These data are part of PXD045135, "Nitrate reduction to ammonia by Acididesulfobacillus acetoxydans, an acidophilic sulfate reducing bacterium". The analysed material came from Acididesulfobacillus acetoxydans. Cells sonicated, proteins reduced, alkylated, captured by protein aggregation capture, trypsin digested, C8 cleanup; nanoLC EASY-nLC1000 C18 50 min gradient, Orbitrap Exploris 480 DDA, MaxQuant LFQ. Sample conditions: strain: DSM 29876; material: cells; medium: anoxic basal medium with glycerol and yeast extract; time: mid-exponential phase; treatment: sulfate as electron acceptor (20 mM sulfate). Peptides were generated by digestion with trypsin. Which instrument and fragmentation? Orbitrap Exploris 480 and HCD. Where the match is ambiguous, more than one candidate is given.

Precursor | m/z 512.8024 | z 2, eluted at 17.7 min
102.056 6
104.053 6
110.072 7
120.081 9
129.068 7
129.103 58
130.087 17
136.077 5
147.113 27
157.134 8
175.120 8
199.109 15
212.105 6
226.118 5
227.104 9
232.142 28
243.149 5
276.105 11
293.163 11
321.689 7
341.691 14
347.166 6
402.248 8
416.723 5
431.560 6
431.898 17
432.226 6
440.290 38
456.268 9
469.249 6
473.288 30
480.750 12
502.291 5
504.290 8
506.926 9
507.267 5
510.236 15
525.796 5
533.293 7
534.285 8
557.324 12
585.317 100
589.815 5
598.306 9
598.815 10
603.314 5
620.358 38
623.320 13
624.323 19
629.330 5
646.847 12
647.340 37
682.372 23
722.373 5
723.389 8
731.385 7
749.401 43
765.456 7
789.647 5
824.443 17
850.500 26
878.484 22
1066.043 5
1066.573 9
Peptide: RLWEPPVK, probability 85%
Mods: none
Elemental formula: C49H77N13O11
Intensity explained: 42%
Bond coverage: 4 of 7
Organism: Acididesulfobacillus acetoxydans
Neutral mass: 1023.590 Da
Order not fixed by the main ion series: R1-W3, P6-V7
Matched peaks:
102.056 6 imm(E)
104.053 6 ?
110.072 7 ?
120.081 9 ?
129.068 7 ?
129.103 58 y1-H2O
130.087 17 y1-NH3
136.077 5 ?
147.113 27 y1
157.134 8 ?
175.120 8 ?
199.109 15 ?
212.105 6 ?
226.118 5 ?
227.104 9 ?
232.142 28 ?
243.149 5 ?
276.105 11 ?
293.163 11 b4^2
321.689 7 ?
341.691 14 b5^2
347.166 6 ?
402.248 8 ?
416.723 5 ?
431.560 6 ?
431.898 17 ?
432.226 6 ?
440.290 38 y4
456.268 9 b3
469.249 6 ?
473.288 30 ?
480.750 12 ?
502.291 5 ?
504.290 8 parent-NH3^2
506.926 9 ?
507.267 5 ?
510.236 15 internal WEPP
525.796 5 ?
533.293 7 ?
534.285 8 ?
557.324 12 a4
585.317 100 b4
589.815 5 ?
598.306 9 ?
598.815 10 ?
603.314 5 ?
620.358 38 ?
623.320 13 ?
624.323 19 ?
629.330 5 ?
646.847 12 ?
647.340 37 ?
682.372 23 b5
722.373 5 ?
723.389 8 ?
731.385 7 ?
749.401 43 ?
765.456 7 ?
789.647 5 ?
824.443 17 ?
850.500 26 y7-H2O
878.484 22 b7
1066.043 5 ?
1066.573 9 ?
Another precursor seems to contribute: AGM[Oxidation]EFANRL (2+), giving b2 129.068, b3 276.105, y3 402.248, y4 473.288, y5 620.358, y6 749.401